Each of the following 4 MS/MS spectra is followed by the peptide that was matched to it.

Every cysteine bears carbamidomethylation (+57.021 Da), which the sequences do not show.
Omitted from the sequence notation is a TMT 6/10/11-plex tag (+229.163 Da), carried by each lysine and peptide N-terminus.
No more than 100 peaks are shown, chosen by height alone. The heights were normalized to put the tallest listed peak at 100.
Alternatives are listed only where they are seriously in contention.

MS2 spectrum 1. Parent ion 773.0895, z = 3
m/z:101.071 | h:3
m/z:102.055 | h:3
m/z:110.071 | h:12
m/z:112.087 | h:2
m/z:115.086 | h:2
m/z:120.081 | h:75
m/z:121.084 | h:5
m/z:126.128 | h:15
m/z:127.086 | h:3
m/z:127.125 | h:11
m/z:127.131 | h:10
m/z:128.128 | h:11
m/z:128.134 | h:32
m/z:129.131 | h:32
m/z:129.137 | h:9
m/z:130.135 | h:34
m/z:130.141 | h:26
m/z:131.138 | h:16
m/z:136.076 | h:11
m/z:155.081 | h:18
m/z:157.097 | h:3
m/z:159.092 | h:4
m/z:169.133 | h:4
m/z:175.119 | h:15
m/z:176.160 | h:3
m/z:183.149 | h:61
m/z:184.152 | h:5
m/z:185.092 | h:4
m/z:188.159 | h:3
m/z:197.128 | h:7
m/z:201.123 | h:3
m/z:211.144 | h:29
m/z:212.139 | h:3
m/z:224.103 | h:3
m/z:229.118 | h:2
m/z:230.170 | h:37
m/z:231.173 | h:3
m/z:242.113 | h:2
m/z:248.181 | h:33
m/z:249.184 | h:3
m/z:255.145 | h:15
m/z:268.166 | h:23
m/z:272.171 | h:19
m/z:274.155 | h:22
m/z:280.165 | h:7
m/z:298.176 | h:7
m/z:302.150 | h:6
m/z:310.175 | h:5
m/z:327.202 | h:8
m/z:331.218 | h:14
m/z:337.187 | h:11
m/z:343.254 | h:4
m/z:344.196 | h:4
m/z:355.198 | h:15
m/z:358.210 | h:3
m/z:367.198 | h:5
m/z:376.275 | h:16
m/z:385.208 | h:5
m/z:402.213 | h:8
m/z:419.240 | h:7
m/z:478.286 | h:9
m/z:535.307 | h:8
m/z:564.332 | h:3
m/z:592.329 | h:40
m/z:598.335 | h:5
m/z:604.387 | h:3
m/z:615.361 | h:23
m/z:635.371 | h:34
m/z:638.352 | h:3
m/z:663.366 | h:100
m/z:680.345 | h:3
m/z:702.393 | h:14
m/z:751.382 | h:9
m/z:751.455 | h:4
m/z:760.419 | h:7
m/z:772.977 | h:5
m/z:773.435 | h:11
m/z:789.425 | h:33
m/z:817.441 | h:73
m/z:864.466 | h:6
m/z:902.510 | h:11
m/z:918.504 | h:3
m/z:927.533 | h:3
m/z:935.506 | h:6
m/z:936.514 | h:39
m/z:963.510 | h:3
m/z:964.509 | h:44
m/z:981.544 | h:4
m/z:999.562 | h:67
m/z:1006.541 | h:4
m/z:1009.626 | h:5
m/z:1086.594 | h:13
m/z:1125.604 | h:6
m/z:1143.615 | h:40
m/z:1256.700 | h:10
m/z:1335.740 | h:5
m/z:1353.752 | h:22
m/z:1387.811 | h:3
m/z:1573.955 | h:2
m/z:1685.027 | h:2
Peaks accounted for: y1 +R (175.119); y2 +P (272.171); y3 +F (419.240); y5 +PV (615.361); y6 +S (702.393); y7 +S (789.425); y8 +L (902.510); y9 +P (999.562); y10 +S (1086.594); y11 +G (1143.615); y12 +L (1256.700); y13 +P (1353.752); b1 +T (331.218); b2 +F (478.286); b3 +G (535.307); b4 +G (592.329); b5 +A (663.366); b6 +P (760.419); b7 +G (817.441); b8 +F (964.509); y2-NH3 (255.145); y3-NH3 (402.213); y5-NH3 (598.335); y9-H2O (981.544); y11-H2O (1125.604); y13-H2O (1335.740); a4 (564.332); a5 (635.371); a8 (936.514); PG-CO internal (127.086); PG internal (155.081); SP-CO internal (157.097); PV-CO internal (169.133); PL-CO internal (183.149); SP internal (185.092); PV internal (197.128); LS internal (201.123); PL internal (211.144); GSP-H2O internal (224.103); GSP internal (242.113); PLG internal (268.166); SPL-H2O internal (280.165); SPL internal (298.176); PGF internal (302.150); PVF internal (344.196); PLGS internal (355.198); FPL internal (358.210); SPLS internal (385.208); imm(R-NH3) (112.087); imm(F) (120.081); tag ion (230.170); reporter ion (126.128); reporter ion (127.125); reporter ion (127.131); reporter ion (128.128); reporter ion (128.134); reporter ion (129.131); reporter ion (129.137); reporter ion (130.135); reporter ion (130.141); reporter ion (131.138); imm(F) isotope (121.084); PL-CO internal isotope (184.152); tag ion isotope (231.173)
Candidate sequences:
1. TFGGAPGFPLGSPLSSPVFPR (confidence 99%)

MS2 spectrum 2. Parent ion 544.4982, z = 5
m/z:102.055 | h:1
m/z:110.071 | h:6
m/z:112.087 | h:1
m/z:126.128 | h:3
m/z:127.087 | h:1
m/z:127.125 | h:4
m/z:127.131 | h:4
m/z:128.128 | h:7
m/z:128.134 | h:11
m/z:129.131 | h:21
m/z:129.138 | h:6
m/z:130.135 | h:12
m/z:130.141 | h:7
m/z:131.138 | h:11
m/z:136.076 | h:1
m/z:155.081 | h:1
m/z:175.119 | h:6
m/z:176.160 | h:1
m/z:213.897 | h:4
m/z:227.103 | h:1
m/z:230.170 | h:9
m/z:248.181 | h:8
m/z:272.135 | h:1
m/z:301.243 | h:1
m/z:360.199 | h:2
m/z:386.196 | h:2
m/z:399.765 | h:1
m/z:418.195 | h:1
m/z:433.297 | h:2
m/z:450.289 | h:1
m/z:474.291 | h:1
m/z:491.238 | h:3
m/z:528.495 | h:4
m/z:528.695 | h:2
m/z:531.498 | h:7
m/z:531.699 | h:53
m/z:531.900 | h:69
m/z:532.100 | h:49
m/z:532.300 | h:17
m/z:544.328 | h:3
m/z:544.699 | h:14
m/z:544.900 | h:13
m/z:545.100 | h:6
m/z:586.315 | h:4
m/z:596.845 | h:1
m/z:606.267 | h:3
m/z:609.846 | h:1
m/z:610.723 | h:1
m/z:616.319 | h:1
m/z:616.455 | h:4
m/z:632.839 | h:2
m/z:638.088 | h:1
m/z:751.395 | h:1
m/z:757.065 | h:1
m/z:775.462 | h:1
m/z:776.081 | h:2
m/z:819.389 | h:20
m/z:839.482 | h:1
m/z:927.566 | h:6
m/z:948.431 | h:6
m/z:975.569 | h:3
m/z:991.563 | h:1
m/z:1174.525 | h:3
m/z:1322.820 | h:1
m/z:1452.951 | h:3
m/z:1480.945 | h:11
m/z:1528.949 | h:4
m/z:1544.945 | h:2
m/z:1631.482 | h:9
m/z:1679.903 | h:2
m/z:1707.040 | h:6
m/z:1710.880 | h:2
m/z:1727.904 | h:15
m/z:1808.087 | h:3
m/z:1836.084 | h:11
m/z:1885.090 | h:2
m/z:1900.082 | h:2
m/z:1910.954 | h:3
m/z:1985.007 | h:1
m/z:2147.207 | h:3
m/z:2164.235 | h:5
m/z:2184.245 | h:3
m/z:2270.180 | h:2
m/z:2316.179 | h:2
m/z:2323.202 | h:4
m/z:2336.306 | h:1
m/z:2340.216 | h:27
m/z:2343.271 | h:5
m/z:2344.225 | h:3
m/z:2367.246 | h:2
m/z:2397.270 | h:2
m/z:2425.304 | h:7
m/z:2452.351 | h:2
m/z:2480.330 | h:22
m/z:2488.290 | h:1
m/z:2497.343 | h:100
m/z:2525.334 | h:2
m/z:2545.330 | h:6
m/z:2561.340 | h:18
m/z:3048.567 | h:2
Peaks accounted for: y1 +R (175.119); y3 +AN (360.199); y4 +M (491.238); y5 +D (606.267); y7 +GR (819.389); y8 +E (948.431); y10 +PE (1174.525); y13 +PVK (1727.904); y15 +QE (1985.007); b4 (991.563); b7 +PVK (1544.945); b10 +PEE (1900.082); y2-NH3 (272.135); y13-NH3 (1710.880); b4-CH4SO (927.566); b7-CH4SO (1480.945); b9-CH4SO (1707.040); b10-CH4SO (1836.084); b13-CH4SO (2164.235); parent-CH4SO^5 (531.699); imm(E) (102.055); imm(R-NH3) (112.087); tag ion (230.170); reporter ion (126.128); reporter ion (127.125); reporter ion (127.131); reporter ion (128.128); reporter ion (128.134); reporter ion (129.131); reporter ion (129.138); reporter ion (130.135); reporter ion (130.141); reporter ion (131.138); parent-CH4SO^5 isotope (531.900); parent-CH4SO^5 2nd isotope (532.100); parent-CH4SO^5 3rd isotope (532.300)
Candidate sequences:
1. M(+15.99)KQEPVKPEEGRDMANR (confidence 90%)

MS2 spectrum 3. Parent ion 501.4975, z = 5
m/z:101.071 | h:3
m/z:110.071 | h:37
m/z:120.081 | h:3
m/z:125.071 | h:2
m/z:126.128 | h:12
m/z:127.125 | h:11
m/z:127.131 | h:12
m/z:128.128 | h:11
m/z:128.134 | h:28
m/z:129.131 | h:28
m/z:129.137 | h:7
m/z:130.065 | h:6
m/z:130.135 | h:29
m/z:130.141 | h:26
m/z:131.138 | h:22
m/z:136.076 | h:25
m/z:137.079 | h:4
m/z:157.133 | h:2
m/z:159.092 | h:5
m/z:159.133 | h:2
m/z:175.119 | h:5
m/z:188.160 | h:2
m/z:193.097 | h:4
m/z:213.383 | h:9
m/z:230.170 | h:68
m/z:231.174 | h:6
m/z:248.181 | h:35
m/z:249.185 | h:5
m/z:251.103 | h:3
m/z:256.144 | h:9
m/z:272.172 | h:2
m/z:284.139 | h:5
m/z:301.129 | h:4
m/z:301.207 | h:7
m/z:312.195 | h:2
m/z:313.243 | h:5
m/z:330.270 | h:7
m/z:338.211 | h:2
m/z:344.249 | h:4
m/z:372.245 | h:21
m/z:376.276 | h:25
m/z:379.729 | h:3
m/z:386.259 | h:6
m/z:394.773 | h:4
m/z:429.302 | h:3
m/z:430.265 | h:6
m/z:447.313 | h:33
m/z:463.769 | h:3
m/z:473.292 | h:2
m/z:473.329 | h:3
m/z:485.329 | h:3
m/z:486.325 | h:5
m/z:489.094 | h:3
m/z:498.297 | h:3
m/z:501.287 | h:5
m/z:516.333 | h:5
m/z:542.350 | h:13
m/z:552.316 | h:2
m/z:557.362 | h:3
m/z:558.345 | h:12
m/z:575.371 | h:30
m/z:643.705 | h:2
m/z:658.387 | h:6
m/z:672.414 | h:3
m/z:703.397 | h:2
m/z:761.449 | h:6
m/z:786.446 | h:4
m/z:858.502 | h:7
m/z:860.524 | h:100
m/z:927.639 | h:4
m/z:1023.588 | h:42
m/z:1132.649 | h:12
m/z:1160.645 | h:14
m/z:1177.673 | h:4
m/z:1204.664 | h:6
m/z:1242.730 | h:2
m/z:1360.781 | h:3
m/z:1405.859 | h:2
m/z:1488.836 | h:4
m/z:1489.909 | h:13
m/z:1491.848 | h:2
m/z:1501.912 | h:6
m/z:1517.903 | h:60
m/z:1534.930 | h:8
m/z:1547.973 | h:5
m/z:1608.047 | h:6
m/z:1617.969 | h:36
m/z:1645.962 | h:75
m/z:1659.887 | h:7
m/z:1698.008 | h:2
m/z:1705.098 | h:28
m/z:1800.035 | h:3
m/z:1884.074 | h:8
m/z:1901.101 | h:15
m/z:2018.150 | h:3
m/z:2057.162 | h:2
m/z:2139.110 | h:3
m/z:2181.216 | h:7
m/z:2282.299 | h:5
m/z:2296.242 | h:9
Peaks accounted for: y1 +K (376.276); y2 +A (447.313); y3 +Q (575.371); y4 +W (761.449); y5 +P (858.502); y7++ +KQ (672.414); b4 (860.524); b5 +Y (1023.588); b6 +H (1160.645); b7 +K (1517.903); b8 +Q (1645.962); b10+++ +PW (643.705); b11 +Q (2057.162); y2-H2O (429.302); y3-H2O (557.362); y3-NH3 (558.345); a6 (1132.649); a7 (1489.909); a8 (1617.969); PW-CO internal (256.144); PW internal (284.139); YH internal (301.129); KQ internal (486.325); YHK internal (658.387); YHKQ internal (786.446); imm(Q) (101.071); imm(H) (110.071); imm(Y) (136.076); imm(W) (159.092); tag ion (230.170); reporter ion (126.128); reporter ion (127.125); reporter ion (127.131); reporter ion (128.128); reporter ion (128.134); reporter ion (129.131); reporter ion (129.137); reporter ion (130.135); reporter ion (130.141); reporter ion (131.138); imm(Y) isotope (137.079); tag ion isotope (231.174)
Candidate sequences:
1. KGTDYHKQPWQAK (confidence 99%)

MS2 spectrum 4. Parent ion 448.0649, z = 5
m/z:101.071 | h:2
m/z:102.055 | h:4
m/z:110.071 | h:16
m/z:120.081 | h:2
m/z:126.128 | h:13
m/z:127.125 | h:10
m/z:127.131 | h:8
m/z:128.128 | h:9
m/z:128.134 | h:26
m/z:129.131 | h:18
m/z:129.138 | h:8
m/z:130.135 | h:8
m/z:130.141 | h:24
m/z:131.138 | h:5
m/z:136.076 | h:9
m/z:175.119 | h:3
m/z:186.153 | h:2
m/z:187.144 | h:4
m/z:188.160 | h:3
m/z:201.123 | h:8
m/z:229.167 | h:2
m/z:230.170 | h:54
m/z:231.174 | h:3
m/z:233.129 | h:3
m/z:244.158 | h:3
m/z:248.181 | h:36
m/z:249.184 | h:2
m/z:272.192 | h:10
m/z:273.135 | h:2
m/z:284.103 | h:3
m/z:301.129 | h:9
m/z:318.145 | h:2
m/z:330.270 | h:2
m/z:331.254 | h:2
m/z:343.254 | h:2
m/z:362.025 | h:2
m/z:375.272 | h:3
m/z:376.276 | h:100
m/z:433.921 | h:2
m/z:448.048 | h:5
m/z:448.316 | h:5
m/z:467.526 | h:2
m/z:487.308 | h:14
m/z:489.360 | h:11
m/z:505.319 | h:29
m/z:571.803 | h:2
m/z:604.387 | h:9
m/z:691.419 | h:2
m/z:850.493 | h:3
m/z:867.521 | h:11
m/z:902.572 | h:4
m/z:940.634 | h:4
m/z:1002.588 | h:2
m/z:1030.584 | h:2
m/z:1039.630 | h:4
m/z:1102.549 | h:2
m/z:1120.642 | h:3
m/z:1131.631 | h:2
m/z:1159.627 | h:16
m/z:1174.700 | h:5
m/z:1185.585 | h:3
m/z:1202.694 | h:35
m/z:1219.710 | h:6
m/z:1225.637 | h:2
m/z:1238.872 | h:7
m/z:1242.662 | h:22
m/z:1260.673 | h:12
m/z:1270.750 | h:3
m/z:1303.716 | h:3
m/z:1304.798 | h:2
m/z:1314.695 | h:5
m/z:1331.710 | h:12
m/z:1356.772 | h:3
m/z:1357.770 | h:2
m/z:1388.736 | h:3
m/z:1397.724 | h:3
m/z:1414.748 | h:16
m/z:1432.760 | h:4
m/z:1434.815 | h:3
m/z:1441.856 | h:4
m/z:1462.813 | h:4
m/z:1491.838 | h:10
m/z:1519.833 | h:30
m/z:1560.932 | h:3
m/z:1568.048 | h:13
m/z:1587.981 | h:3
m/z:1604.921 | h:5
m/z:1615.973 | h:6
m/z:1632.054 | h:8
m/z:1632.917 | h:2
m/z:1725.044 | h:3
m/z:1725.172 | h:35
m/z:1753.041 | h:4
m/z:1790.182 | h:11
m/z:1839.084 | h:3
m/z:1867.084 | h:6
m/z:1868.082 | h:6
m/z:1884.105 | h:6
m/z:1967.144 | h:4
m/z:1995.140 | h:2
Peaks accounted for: y1 +K (376.276); y2 +E (505.319); y3 +V (604.387); b6 (1202.694); b7+++ +P (433.921); b8 +Y (1462.813); b9 +G (1519.833); b10 +I (1632.917); y2-H2O (487.308); y2-H2O++ (244.158); a6 (1174.700); a8 (1434.815); a9 (1491.838); a10 (1604.921); PYG internal (318.145); imm(E) (102.055); imm(H) (110.071); imm(Y) (136.076); tag ion (230.170); reporter ion (126.128); reporter ion (127.125); reporter ion (127.131); reporter ion (128.128); reporter ion (128.134); reporter ion (129.131); reporter ion (129.138); reporter ion (130.135); reporter ion (130.141); reporter ion (131.138); tag ion isotope (231.174)
Candidate sequences:
1. YHVSEKPYGIVEK (confidence 99%)

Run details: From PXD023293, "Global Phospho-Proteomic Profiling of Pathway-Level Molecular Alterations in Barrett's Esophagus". This one is from Homo sapiens. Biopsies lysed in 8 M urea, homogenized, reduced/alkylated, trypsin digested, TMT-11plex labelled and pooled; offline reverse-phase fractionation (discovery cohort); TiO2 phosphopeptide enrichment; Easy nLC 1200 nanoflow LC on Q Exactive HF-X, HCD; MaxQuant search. The proteins were cleaved with trypsin. Spectrometer: Q Exactive HF-X. The peak lists were processed by MaxQuant, which moves fragments of known charge to their 1+ m/z.